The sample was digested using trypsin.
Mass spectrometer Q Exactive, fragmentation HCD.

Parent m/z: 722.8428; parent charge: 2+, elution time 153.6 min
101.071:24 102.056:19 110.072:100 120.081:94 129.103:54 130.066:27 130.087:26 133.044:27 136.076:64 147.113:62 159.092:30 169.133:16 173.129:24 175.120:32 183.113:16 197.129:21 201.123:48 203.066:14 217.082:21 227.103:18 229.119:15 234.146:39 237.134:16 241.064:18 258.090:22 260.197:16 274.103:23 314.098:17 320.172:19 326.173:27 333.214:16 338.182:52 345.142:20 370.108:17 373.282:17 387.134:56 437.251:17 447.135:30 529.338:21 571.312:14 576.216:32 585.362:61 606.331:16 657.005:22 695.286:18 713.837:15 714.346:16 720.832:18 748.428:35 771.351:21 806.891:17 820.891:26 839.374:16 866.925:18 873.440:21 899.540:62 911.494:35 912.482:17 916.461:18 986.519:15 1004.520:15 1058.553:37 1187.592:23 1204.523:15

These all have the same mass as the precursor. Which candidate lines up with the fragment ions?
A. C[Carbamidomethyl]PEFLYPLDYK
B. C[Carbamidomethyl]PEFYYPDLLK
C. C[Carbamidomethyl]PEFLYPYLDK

Candidate B.

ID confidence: high
What each peak is: y1+ = 147.113; y2+ = 260.197; y3+ = 373.282; y5+ = 585.362; y6+ = 748.428; y7+ = 911.494; y8+ = 1058.553; y9+ = 1187.592; b2+ = 258.090; b3+ = 387.134; y1-H2O+ = 129.103; y1-NH3+ = 130.087; a1+ = 133.044; parent-H2O++ = 713.837; PDL internal = 326.173; immonium E = 102.056; immonium F = 120.081; immonium Y = 136.076
Likely co-fragmented peptide: SLHVLDTFDGHFDGVPVVSK, 3+, precursor 723.70. Ions: b2+ = 201.123; y2+ = 234.146; y3+ = 333.214; b3+ = 338.182; b4+ = 437.251; y5+ = 529.338